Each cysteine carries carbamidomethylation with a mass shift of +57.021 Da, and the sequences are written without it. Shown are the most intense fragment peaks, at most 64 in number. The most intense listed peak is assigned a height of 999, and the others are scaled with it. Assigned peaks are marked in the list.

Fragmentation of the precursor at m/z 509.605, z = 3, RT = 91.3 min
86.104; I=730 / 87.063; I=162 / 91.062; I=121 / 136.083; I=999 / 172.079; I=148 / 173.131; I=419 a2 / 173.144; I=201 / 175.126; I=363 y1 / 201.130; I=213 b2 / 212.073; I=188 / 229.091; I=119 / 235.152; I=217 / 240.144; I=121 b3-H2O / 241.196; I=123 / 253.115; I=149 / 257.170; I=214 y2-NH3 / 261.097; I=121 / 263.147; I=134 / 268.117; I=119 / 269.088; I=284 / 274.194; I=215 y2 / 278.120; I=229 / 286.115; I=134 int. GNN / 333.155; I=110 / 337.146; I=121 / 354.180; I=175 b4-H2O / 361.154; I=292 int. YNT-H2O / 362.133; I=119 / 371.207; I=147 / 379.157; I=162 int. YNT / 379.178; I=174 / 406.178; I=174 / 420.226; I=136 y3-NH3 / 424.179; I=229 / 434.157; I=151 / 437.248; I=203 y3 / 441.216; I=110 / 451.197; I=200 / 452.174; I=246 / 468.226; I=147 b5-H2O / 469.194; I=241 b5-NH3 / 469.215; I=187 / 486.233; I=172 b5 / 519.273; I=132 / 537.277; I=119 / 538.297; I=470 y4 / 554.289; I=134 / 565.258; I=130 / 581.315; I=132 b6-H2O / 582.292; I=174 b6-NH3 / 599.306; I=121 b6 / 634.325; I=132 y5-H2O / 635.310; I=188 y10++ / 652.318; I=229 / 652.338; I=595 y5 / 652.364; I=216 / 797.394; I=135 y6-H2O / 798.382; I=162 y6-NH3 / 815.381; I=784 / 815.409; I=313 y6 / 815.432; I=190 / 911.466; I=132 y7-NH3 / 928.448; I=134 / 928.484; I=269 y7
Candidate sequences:
- SLGNNLLYNTYVR, probability 0.99
Modified residues: none | Molecular formula: C68H107N19O21 | Monoisotopic mass: 1525.7889 Da | Intensity explained: 43% | Cleavages seen: 10 of 12 | Order not fixed by the main ion series: S1-L2

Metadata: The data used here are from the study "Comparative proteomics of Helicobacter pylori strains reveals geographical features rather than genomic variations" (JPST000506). Protein cleavage by trypsin.